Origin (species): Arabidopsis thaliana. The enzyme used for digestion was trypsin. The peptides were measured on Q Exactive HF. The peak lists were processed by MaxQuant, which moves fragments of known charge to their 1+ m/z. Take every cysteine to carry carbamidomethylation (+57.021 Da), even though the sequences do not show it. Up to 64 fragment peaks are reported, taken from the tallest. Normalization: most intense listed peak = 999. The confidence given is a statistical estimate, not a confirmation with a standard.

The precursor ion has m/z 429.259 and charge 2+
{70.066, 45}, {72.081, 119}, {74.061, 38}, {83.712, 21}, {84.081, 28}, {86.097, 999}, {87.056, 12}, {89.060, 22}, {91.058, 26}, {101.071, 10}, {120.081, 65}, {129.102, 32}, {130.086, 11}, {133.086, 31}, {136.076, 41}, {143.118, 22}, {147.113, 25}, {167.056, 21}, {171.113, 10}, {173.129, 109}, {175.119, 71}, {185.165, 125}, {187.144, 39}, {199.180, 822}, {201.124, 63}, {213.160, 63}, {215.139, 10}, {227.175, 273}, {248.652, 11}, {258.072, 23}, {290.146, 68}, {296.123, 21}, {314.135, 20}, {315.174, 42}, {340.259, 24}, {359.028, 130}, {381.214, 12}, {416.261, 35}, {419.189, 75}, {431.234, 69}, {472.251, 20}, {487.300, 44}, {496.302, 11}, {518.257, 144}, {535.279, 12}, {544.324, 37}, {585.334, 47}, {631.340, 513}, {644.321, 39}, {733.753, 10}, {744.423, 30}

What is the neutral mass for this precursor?
By the relation M = (m/z − 1.00728) × 2, M is 856.503 Da.

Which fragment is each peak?
m/z 86.097: Imm-L/I
m/z 199.180: a2
m/z 631.340: y5
m/z 227.175: b2
m/z 518.257: y4
m/z 185.165: int. LV-CO
m/z 72.081: Imm-V
m/z 419.189: y3
m/z 175.119: y1
m/z 290.146: y2
m/z 213.160: int. LV
m/z 744.423: y6
m/z 340.259: b3

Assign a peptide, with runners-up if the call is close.
LILVES[Formyl]R
P(correct): 90%
Lower-ranked matches: none

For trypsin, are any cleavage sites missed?
There are none.

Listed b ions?
b2 and b3.